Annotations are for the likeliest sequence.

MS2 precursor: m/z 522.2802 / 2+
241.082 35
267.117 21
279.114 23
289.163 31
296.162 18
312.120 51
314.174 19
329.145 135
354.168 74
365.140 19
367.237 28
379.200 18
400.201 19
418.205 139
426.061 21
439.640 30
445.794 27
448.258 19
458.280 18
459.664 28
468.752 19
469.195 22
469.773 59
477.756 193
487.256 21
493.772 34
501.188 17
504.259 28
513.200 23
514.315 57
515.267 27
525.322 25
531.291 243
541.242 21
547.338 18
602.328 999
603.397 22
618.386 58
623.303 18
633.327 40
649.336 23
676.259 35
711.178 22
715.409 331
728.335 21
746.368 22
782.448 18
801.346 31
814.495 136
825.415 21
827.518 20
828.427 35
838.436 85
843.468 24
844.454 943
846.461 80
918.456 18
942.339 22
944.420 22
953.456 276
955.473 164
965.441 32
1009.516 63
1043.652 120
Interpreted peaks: y2 +NR = 289.163, y3 +E = 418.205, y4 +I = 531.291, y5 +A = 602.328, y6 +I = 715.409, y7 +E = 844.454, b3 +AQE = 329.145, y8-H2O 2+ = 477.756, b3-NH3 = 312.120, internal-EIA-H2O = 296.162, internal-EIA = 314.174
Best candidate: AQEIAIENR
Chance of being right: 0.99
Alternative assignments: none found
Modifications: none; Elemental formula: C43H74N14O16; Theoretical neutral mass: 1042.5407 Da; Share of listed intensity explained: 59%; Bonds covered: 6 of 8; Species: Flavobacterium johnsoniae; Residues the ladder does not order: A1-Q2, N8-R9

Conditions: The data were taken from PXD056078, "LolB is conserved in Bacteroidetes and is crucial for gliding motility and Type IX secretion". The sample derives from Flavobacterium johnsoniae. Protease for the digest: trypsin. For these measurements the instrument was timsTOF Pro.